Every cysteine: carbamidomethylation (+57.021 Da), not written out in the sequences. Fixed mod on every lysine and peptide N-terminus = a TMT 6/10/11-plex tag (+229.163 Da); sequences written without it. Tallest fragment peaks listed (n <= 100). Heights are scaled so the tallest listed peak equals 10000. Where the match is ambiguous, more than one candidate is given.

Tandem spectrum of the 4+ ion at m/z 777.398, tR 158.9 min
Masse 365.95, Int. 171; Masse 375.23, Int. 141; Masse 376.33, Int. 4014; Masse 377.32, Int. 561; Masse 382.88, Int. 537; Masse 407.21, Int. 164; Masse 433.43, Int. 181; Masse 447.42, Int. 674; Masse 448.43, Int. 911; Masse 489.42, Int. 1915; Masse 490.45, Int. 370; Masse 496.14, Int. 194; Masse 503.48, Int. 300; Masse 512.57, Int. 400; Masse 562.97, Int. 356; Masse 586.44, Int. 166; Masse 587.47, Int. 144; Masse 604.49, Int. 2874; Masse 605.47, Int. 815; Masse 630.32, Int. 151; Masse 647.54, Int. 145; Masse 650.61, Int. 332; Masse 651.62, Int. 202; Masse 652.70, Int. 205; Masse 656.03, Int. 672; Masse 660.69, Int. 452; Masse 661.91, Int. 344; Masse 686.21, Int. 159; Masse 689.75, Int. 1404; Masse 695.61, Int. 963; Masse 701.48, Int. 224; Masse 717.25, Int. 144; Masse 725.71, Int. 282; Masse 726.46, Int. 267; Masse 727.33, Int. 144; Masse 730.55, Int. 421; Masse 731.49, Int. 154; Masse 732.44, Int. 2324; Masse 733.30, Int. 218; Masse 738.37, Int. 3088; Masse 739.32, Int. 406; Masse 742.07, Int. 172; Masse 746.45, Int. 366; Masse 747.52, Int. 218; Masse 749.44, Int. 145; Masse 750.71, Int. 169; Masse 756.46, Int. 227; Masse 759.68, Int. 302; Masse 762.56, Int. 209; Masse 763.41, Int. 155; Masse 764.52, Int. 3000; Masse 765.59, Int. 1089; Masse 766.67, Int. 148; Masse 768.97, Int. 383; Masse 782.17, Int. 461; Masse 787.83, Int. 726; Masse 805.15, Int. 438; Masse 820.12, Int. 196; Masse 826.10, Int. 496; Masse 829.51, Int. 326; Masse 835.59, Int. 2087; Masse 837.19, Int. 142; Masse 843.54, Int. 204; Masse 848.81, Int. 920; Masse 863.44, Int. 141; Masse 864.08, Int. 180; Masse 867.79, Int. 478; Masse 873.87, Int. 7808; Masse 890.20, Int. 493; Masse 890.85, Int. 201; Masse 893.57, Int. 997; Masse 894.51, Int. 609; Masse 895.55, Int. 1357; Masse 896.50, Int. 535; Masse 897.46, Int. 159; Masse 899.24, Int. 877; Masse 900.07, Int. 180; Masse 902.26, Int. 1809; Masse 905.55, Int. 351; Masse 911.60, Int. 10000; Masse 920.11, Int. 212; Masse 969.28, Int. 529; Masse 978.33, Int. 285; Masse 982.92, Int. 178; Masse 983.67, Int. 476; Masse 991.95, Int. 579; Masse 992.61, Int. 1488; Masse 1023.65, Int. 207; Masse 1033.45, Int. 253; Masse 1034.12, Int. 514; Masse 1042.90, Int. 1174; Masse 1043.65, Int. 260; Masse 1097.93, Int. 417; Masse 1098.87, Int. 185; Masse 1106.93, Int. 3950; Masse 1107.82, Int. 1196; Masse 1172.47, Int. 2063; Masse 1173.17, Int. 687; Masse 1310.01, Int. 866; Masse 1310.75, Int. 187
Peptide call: HYTVYPPPHQVFTWTQMCDIK (99%)
Modified residues: only the fixed ones; Elemental formula: C139[13C]8H214N32[15N]2O36S2; Calculated mass: 3105.5610 Da; Intensity explained: 63%; Backbone bonds with an ion: 10 of 20; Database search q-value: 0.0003; Protein: Uracil-DNA glycosylase (UNG, P13051); Residues: 124-144; Taxon: Homo sapiens; Neutral mass: 3105.563 Da; Stretches of unproven order: H1-V4, Y5-Q10, V11-F12, W14-T15
Ions assigned: {"y1": 376.33, "y1 iso1": 377.32, "y5 2+": 448.43, "y2": 489.42, "y2 iso1": 490.45, "y3": 604.49, "y3 iso1": 605.47, "b15 3+": 695.61, "b4": 730.55, "b4 iso1": 731.49, "b16 3+": 738.37, "y4-H2O": 746.45, "y4": 764.52, "y4 iso1": 765.59, "y11 2+": 829.51, "b12 2+": 848.81, "b19 3+": 873.87, "b5 or y12 2+": 893.57, "y5": 895.55, "y5 iso1": 896.50, "b13 2+": 899.24, "b20 3+": 911.60, "y6": 1023.65, "b15 2+": 1042.90, "b16 2+": 1106.93, "b17 2+": 1172.47, "b19 2+": 1310.01}

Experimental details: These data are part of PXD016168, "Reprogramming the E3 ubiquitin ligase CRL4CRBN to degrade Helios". Taxonomy: Homo sapiens. Conditions of this sample: run type: fraction series; strain: Jurkat; material: cells; health: T-cell acute lymphoblastic leukemia cell line; time: 4 hours; tmt channels: vehicle (DMSO) x3, ALV1 1 µM, ALV2 1 µM; fraction: 24. The enzyme used for digestion was trypsin. Instrument: Orbitrap Fusion Lumos, CID. Fragment m/z values are accurate only to about 0.5.